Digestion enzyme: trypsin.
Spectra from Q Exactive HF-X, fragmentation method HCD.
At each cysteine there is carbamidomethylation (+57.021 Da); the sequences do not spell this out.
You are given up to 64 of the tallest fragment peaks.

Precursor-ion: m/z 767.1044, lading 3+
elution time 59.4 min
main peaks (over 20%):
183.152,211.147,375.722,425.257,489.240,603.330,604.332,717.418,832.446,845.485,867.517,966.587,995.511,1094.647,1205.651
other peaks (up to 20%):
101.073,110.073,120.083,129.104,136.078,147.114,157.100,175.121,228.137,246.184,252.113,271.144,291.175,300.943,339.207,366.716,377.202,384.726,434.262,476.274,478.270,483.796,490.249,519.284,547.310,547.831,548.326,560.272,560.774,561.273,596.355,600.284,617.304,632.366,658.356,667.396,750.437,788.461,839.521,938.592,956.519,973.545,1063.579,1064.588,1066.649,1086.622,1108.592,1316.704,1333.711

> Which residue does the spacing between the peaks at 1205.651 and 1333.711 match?
Peak-to-peak difference 128.060; matches glutamine (Q), residue mass 128.059.

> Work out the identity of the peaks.
101.073 -> imm Q, 136.078 -> imm Y, 175.121 -> y1+, 183.152 -> internal PL-CO, 211.147 -> internal PL, 228.137 -> internal VQ, 339.207 -> internal PQL, 375.722 -> b7-H2O++, 377.202 -> y3+, 384.726 -> b7++, 425.257 -> b8-H2O++, 434.262 -> b8++, 476.274 -> y4+, 483.796 -> b9++, 489.240 -> internal PLYD, 547.310 -> y5+, 547.831 -> b10++, 596.355 -> b11++, 603.330 -> y11++, 604.332 -> y6+, 658.356 -> y12-H2O++, 667.396 -> b6+, 717.418 -> y7+, 750.437 -> b7-H2O+, 832.446 -> y8+, 839.521 -> a8+, 867.517 -> b8+, 938.592 -> a9+, 966.587 -> b9+, 995.511 -> y9+, 1066.649 -> a10+, 1094.647 -> b10+, 1108.592 -> y10+, 1205.651 -> y11+, 1333.711 -> y12+

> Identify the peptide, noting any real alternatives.
* ARPQLTTVVQPLYDIGAVAMR | 0.99

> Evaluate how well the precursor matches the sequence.
The calculated m/z is 767.0912, so the error is +17.2 ppm.

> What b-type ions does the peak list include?
b6, b7, b8, b9, b10 and b11.

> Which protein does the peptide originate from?
Catabolite control protein A (ccpA, A0A1D2KYW2, Brochothrix thermosphacta), residues 283 to 303.